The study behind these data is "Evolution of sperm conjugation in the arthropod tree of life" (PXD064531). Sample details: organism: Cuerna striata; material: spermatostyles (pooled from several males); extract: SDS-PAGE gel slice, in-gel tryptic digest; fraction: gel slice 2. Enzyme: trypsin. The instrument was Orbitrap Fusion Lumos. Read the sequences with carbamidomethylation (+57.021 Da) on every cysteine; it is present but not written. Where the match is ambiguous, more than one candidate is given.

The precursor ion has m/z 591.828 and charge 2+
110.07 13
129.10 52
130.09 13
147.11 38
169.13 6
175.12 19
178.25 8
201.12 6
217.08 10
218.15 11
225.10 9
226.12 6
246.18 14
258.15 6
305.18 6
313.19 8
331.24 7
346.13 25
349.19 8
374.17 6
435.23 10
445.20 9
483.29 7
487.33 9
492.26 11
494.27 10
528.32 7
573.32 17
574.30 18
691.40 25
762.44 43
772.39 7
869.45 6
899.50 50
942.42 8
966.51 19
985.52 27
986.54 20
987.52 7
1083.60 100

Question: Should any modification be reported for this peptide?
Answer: None.

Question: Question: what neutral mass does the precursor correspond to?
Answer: M = (m/z − 1.00728) × 2 = 1181.641 Da.

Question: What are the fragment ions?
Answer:
  147.11 y1+ +K
  218.15 y2+ +A
  305.18 y3+ +S
  691.40 y7+
  762.44 y8+ +A
  899.50 y9+ +H
  986.54 y10+ +S
  1083.60 y11+ +P
  492.26 b5+
  129.10 y1-H2O+
  130.09 y1-NH3+
  201.12 y2-NH3+
  573.32 b6-H2O+
  169.13 a2+
  225.10 internal SH
  110.07 imm(H)

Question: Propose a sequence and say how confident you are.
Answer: VPSHAVVTSSAK
Certainty: confident, 99%

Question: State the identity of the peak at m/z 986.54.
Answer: Assignment for m/z 986.54: y10+, i.e. the last 10 residues (SHAVVTSSAK), charge 1+.

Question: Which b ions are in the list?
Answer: b5.